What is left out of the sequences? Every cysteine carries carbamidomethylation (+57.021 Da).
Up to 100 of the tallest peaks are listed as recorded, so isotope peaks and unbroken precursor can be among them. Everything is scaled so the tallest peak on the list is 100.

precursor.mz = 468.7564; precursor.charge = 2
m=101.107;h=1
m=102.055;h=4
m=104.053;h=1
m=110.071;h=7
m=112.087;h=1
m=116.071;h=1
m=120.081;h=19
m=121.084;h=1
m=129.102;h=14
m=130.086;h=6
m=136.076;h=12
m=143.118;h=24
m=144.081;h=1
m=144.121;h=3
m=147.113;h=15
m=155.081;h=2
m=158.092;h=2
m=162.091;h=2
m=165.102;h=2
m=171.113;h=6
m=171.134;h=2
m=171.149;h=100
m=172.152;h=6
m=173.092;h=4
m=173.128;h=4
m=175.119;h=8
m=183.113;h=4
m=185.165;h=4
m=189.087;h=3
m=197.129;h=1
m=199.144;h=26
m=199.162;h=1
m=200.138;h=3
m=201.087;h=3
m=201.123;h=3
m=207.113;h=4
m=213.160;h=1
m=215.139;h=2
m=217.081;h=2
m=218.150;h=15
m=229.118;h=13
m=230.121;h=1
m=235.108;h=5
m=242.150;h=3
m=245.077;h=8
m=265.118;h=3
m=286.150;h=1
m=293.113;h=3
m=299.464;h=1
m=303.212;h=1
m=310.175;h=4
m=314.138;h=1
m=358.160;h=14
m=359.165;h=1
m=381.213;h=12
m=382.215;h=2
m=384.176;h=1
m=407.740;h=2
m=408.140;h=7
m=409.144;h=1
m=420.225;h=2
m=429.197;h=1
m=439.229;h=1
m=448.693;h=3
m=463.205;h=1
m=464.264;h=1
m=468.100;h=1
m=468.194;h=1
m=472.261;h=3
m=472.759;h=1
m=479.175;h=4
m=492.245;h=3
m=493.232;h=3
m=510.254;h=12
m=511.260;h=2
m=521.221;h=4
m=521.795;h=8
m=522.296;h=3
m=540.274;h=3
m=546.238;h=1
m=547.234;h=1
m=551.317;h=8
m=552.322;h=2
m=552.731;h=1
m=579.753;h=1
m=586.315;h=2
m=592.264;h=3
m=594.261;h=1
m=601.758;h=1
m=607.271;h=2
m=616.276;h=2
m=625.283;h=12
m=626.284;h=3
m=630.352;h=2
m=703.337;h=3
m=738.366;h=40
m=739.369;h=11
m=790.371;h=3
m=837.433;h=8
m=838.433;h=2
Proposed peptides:
* VVLDEYAK - 99%
Elemental formula: C43H69N9O14
Calculated mass: 935.4964 Da
Intensity explained: 68%
From protein: Plasminogen (LOC106571394, A0A1S3MAB2)
Protein's organism: Salmo salar
Observed mass: 935.498 Da
Specificity: one end was not made by the enzyme
Order not fixed by the main ion series: none
Ions assigned:
171.149: a2
738.366: y6
199.144: b2
147.113: y1
218.150: y2
358.160: int. LDE
129.102: y1-H2O
229.118: int. LD
136.076: Y immonium
625.283: y5
381.213: y3
510.254: y4
739.369: y6 M+1
837.433: y7
245.077: int. DE
408.140: int. DEY
130.086: y1-NH3
172.152: a2 M+1
235.108: int. YA
207.113: int. YA-CO
102.055: E immonium
185.165: int. VL-CO
521.221: int. LDEY
479.175: int. DEYA
200.138: y2-H2O
492.245: y4-H2O
493.232: y4-NH3
201.123: y2-NH3
265.118: int. EY-CO
293.113: int. EY
626.284: y5 M+1
838.433: y7 M+1
217.081: int. DE-CO
511.260: y4 M+1
382.215: y3 M+1
607.271: y5-H2O
359.165: int. LDE M+1
213.160: int. VL
101.107: K immonium
409.144: int. DEY M+1
230.121: int. LD M+1

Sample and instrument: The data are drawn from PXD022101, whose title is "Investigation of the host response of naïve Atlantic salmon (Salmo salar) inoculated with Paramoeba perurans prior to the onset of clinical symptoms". Species of origin: Salmo salar. Experimental condition: material: blood serum. Digestion was done with trypsin. Which instrument and fragmentation? Q Exactive and HCD.